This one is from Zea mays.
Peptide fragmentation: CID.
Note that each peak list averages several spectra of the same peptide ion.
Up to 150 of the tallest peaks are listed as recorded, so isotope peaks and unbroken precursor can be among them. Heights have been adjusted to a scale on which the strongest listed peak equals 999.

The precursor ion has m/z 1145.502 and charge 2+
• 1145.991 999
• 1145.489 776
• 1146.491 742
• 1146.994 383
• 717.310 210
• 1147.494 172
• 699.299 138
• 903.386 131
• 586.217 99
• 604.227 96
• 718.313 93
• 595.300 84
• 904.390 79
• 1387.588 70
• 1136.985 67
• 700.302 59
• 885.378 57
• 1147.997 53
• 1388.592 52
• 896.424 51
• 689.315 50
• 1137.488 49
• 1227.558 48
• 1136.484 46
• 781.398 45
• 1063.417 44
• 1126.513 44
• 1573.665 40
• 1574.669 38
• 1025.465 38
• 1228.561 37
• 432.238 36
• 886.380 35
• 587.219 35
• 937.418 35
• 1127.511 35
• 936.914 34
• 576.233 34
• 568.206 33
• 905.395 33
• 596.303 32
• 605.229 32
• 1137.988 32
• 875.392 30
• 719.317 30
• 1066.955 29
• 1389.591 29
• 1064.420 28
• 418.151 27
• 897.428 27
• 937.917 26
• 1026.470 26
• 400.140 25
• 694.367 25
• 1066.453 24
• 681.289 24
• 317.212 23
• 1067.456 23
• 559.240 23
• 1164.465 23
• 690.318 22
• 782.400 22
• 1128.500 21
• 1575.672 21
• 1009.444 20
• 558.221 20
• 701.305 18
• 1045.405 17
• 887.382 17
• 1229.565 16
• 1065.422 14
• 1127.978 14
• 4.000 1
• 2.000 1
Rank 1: SADGSWLWC[+57.0215]TTEDSVYDAVK
Match confidence: 99%
Molecular formula: C100H144N24O36S | Calculated mass: 2288.9896 Da | Matched intensity: 94% | Bond coverage: 14 of 19
Annotation: 317.212 = y(3)+ | 400.140 = b(5)-H2O+ | 418.151 = b(5)+ | 432.238 = y(4)+ | 576.233 = a(6)+ | 586.217 = b(6)-H2O+ | 587.219 = b(6)-H2O+ isotope | 595.300 = y(5)+ | 596.303 = y(5)+ isotope | 604.227 = b(6)+ | 605.229 = b(6)+ isotope | 689.315 = a(7)+ | 690.318 = a(7)+ isotope | 694.367 = y(6)+ | 699.299 = b(7)-H2O+ | 700.302 = b(7)-H2O+ isotope | 701.305 = b(7)-H2O+ 2nd isotope | 717.310 = b(7)+ | 718.313 = b(7)+ isotope | 719.317 = b(7)+ 2nd isotope | 781.398 = y(7)+ | 782.400 = y(7)+ isotope | 875.392 = a(8)+ | 885.378 = b(8)-H2O+ | 886.380 = b(8)-H2O+ isotope | 887.382 = b(8)-H2O+ 2nd isotope | 896.424 = y(8)+ | 897.428 = y(8)+ isotope | 903.386 = b(8)+ | 904.390 = b(8)+ isotope | 905.395 = b(8)+ 2nd isotope | 936.914 = y(15)++ | 937.418 = y(15)++ isotope | 937.917 = y(15)++ 2nd isotope | 1025.465 = y(9)+ | 1026.470 = y(9)+ isotope | 1045.405 = b(9)-H2O+ | 1063.417 = b(9)+ | 1064.420 = b(9)+ isotope | 1065.422 = b(9)+ 2nd isotope | 1066.453 = y(18)++ | 1066.955 = y(18)++ isotope | 1067.456 = y(18)++ 2nd isotope | 1126.513 = y(10)+ | 1127.511 = y(10)+ isotope | 1128.500 = y(10)+ 2nd isotope | 1136.484 = p-H2O++ | 1136.985 = p-H2O++ isotope | 1137.488 = p-H2O++ 2nd isotope | 1137.988 = p-H2O++ 3rd isotope | 1145.489 = p++ | 1145.991 = p++ isotope | 1146.491 = p++ 2nd isotope | 1146.994 = p++ 3rd isotope | 1164.465 = b(10)+ | 1227.558 = y(11)+ | 1228.561 = y(11)+ isotope | 1229.565 = y(11)+ 2nd isotope | 1387.588 = y(12)+ | 1388.592 = y(12)+ isotope | 1389.591 = y(12)+ 2nd isotope | 1573.665 = y(13)+ | 1574.669 = y(13)+ isotope | 1575.672 = y(13)+ 2nd isotope